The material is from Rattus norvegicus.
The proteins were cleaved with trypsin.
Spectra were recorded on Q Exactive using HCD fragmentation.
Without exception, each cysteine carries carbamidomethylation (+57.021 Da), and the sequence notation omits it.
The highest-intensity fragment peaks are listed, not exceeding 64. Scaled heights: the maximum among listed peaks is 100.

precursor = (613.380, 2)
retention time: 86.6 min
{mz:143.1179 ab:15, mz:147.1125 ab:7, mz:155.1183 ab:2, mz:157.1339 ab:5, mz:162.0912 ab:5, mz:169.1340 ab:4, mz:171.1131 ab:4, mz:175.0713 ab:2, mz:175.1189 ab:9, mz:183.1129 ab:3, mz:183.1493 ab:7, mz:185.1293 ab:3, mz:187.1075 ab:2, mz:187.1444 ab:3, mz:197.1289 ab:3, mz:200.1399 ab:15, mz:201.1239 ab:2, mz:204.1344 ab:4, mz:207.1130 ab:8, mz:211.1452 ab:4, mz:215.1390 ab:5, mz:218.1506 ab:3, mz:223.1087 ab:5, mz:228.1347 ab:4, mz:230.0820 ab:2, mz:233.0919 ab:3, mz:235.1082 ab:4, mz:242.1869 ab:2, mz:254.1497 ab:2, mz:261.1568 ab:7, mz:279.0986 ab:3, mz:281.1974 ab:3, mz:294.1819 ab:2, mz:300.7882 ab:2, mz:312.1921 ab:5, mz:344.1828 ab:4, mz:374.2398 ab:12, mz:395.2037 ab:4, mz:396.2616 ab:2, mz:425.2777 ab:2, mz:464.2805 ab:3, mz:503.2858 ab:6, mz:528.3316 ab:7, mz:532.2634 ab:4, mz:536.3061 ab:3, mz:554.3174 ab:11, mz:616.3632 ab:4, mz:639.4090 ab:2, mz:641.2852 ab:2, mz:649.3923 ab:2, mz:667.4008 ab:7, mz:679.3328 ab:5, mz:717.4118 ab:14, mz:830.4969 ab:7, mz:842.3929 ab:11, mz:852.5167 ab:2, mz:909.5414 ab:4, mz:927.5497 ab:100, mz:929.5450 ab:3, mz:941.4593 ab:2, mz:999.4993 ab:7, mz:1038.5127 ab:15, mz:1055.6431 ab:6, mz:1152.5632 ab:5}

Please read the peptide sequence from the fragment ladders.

The uncharged mass of the precursor at m/z 613.380 (2+) is 1224.745 Da.

The y ladder begins at 19.018 (water plus a proton) and is read from the C-terminus:
y1 147.1125: +128.0947 = K
y2 204.1344: +57.0219 = G
y3 261.1568: +57.0224 = G
y4 374.2398: +113.0830 = L/I
y5 503.2858: +129.0460 = E
y6 616.3632: +113.0774 = L/I
y7 717.4118: +101.0486 = T
y8 830.4969: +113.0851 = L/I
y9 927.5497: +97.0528 = P
y10 1055.6431: +128.0934 = K
Whole peptide (MH+) minus the last y ion: 170.11 = possibly A + V, or G + L/I

b ladder from the N-terminus, baseline proton = 1.007:
b2 171.1131: +170.1058 = possibly A + V, or G + L/I
b4 396.2616: +225.1485 = possibly K + P
b? 852.5167: +456.2551 = an open gap

The steps fix [gap 170.1058]KPLTLELGGK, where a mass stands for residues that they leave open. L = Leu or Ile.

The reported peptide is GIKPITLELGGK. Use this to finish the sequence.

170.1058 = GI (calculated 170.106)
Its calculated mass is 1224.744 Da, and the precursor gives 1224.745.

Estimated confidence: confident, 99%
Identified fragments: y1 +K = 147.1125, y2 +G = 204.1344, y3 +G = 261.1568, y4 +L = 374.2398, y5 +E = 503.2858, y6 +L = 616.3632, y7 +T = 717.4118, y8 +I = 830.4969, y9 +P = 927.5497, y9++ = 464.2805, y10 +K = 1055.6431, y10++ = 528.3316, b2 +GI = 171.1131, b4 +KP = 396.2616, b8 = 852.5167, y2-NH3 = 187.1075, y9-H2O = 909.5414, b3-H2O = 281.1974, a2 = 143.1179, internal-PI-CO = 183.1493, internal-IT-CO = 187.1444, internal-IT-H2O = 197.1289, internal-PI = 211.1452, internal-IT = 215.1390, internal-LGG = 228.1347, internal-IK = 242.1869, internal-PIT-H2O = 294.1819, internal-PIT = 312.1921, internal-TLE = 344.1828, internal-PITL = 425.2777, internal-PITLE = 554.3174, internal-PITLEL = 667.4008
Another precursor seems to contribute: FSYDSSNPVYFHGYR [z=3] - y1 = 175.1189, b2 = 235.1082, y3 = 395.2037, y4 = 532.2634, y5 = 679.3328, y6 = 842.3929, y7 = 941.4593, y8 = 1038.5127, y9 = 1152.5632